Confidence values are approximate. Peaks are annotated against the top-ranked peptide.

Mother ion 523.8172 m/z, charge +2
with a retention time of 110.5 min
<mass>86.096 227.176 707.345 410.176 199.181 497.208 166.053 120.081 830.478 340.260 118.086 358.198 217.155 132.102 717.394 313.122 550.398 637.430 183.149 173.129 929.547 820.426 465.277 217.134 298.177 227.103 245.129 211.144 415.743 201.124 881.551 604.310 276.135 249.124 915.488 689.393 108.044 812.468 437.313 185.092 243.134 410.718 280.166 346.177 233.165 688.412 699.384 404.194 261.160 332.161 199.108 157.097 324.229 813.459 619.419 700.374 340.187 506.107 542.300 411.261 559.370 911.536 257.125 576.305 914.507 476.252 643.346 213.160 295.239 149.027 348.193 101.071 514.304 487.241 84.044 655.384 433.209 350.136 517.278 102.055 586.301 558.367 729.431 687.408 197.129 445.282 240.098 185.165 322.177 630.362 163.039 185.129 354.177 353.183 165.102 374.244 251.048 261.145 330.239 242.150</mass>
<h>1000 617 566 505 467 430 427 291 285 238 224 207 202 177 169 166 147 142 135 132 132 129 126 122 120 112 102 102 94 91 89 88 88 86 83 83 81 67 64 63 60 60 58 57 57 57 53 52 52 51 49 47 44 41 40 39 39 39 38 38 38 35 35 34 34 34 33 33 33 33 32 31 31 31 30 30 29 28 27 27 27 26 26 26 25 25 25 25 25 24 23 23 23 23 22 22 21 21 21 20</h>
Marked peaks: imm L/I (86.096), imm F (120.081), b7 (830.478), y1 (118.086), y2 (217.155), b6 (717.394), a2 (173.129), b8 (929.547), b2 (201.124), b5 (604.310), b7-H2O (812.468), b6-H2O (699.384), internal-FQQ (404.194), b7-NH3 (813.459), b6-NH3 (700.374), b8-H2O (911.536), b4 (476.252), b3 (348.193), imm Q (101.071), imm Q-NH3 (84.044), internal-LFQQ (517.278), b5-H2O (586.301), y3 (330.239)
Interpretation: SLFQQILVV
Chance of being right: 99%
PTMs: none; Elemental formula: C50H83N11O13; Theoretical neutral mass: 1045.6172 Da; Cleavages seen: 7 of 8; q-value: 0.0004; Organism: Homo sapiens; Order taken from the database: S1-L2
Apparently also in the isolation window: LLLPISPFM(ox) (2+, m/z 523.80): y1 (166.053), b2 (227.176), y2 (313.122), b3 (340.260), y3 (410.176), b4 (437.313), y4 (497.208), b5 (550.398), b6 (637.430), y6 (707.345), y7 (820.426), b8 (881.551)

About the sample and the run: The sample was taken from Homo sapiens. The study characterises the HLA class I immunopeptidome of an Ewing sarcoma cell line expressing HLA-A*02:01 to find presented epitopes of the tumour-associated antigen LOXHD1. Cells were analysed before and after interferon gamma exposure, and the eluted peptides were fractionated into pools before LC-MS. Sample details: run type: fraction series; strain: SK-N-MC expressing HLA-A*02:01; material: cells; health: Ewing sarcoma; treatment: interferon gamma; dose: 100 IU/mL; time: 24 h; extract: HLA class I peptides (bb7.2 immunoprecipitation); fraction: 3. Protease: none. Run on Orbitrap Fusion, fragmented with HCD.